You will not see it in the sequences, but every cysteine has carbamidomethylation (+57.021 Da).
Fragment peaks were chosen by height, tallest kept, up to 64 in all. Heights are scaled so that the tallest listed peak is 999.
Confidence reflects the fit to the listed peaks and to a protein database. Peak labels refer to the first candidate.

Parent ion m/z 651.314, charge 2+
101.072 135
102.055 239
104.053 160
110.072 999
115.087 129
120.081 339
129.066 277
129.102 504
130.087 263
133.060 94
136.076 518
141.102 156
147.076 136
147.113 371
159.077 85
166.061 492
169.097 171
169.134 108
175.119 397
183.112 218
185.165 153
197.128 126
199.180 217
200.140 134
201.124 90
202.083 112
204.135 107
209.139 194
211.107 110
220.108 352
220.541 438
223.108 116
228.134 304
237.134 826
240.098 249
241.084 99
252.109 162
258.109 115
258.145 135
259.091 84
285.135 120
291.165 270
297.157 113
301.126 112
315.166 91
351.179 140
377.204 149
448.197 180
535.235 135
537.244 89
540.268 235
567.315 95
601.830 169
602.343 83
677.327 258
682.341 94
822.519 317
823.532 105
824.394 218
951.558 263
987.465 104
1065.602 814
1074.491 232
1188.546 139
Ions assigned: 147.113 -> y1 +K, 377.204 -> y3 +TE, 540.268 -> y4 +Y, 677.327 -> y5 +H, 824.394 -> y6 +F, 987.465 -> y7 +Y, 1074.491 -> y8 +S, 1188.546 -> y9 +N, 228.134 -> b2 +IN, 315.166 -> b3 +S, 129.102 -> y1-18, 130.087 -> y1-17, 258.145 -> y2-18, 211.107 -> b2-17, 297.157 -> b3-18, 200.140 -> a2, 448.197 -> int(YFH), 535.235 -> int(SYFH), 102.055 -> imm E, 110.072 -> imm H, 120.081 -> imm F, 136.076 -> imm Y
Top hit: INSYFHYTEK [0.99]
Monoisotopic mass: 1300.6088 Da
Explained intensity: 40%
Bonds covered: 8 of 9
Source protein: Rhoptry neck protein 4 (PF3D7_1116000, Q8IIK5)
Position in protein: 1048-1057
Neutral mass: 1300.613 Da

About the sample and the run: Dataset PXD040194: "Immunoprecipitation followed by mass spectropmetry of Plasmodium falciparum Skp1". Organism of origin: Plasmodium falciparum 3D7. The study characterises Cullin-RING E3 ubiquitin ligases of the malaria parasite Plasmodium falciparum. Peptides were generated by digestion with trypsin. Tandem mass spectra were obtained on Q Exactive HF by means of HCD fragmentation.